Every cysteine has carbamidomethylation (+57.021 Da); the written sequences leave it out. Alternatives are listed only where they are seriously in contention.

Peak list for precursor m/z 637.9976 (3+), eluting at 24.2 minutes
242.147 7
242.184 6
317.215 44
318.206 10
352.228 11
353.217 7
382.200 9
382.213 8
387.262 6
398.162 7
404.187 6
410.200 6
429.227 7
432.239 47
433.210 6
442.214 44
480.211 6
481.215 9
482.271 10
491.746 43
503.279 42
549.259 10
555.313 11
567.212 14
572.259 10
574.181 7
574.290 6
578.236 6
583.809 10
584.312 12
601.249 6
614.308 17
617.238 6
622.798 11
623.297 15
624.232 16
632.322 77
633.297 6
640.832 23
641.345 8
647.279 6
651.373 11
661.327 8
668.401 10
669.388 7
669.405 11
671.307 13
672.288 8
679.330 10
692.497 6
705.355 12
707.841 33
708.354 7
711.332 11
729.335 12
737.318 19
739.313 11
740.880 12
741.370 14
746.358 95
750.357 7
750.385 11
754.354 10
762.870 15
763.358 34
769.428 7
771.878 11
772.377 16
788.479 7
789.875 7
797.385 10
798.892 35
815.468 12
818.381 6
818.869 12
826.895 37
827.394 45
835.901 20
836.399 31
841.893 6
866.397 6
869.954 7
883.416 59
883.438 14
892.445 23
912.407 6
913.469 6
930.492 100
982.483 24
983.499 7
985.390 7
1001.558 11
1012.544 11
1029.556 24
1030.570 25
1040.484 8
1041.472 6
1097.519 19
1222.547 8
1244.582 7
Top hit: KIQQGLFDVHNEAN[+0.9840]GIK - very high, 99%
Precursor error: -7.3 ppm | Intensity explained: 71% | Measured neutral mass: 1910.971 Da | Residues the ladder does not order: none
Ions assigned:
930.492  b8
746.358  y7
632.322  y6
883.416  y8
432.239  y4
827.394  y15-NH3^2
442.214  y8^2
317.215  y3
491.746  y9^2
503.279  y5
826.895  b15^2
763.358  y14-NH3^2
707.841  y13^2
836.399  y15^2 isotope
982.483  y9
1029.556  b9
640.832  b11^2
892.445  y16^2
835.901  y15^2
1097.519  y10
614.308  y6-H2O
772.377  y14^2 isotope
623.297  y11^2 isotope
762.870  y14-H2O^2
883.438  b16^2
705.355  b12^2
729.335  y7-NH3
740.880  b13^2
584.312  b10^2 isotope
815.468  b7
622.798  y11^2
555.313  b5
651.373  b6-NH3
771.878  y14^2
352.228  b3-H2O
1012.544  b9-NH3
549.259  y10^2
679.330  y12^2
583.809  b10^2
668.401  b6
789.875  b14-NH3^2
242.147  int IQ
353.217  b3-NH3
1244.582  y11
480.211  int VHNE
913.469  b8-NH3
433.210  y8-H2O^2
866.397  y8-NH3
818.381  b15-NH3^2
242.184  b2

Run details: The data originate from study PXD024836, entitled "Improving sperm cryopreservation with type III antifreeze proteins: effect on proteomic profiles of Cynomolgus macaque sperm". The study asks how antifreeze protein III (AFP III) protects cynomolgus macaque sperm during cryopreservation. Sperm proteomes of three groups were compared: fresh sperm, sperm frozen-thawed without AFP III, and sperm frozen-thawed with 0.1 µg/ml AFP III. Experimental condition: organism: Macaca fascicularis; material: sperm. The proteins were cleaved with trypsin. What were the spectra measured on? timsTOF Pro.